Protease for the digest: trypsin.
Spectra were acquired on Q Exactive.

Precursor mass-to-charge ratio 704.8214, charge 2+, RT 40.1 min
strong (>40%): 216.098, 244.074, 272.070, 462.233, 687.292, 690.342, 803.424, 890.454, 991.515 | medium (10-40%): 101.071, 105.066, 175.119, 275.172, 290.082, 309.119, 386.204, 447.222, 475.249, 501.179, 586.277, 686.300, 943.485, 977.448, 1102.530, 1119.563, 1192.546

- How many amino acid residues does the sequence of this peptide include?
  12 amino acid residues.

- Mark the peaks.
  y2: 275.172
y4: 475.249
y6: 690.342
y7: 803.424
y8: 890.454
y9: 991.515
y10: 1119.563
b2: 290.082
y3-H2O: 386.204
y5-NH3: 586.277
y10-NH3: 1102.530
b2-H2O: 272.070
b4-H2O: 501.179
int(SQ): 216.098
immonium Q: 101.071

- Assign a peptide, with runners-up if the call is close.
  EC(cam)QTSLSQAEQK, high, 99%

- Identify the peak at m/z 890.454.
  The signal at m/z 890.454 corresponds to y8, namely the last 8 residues (SLSQAEQK), charge 1+.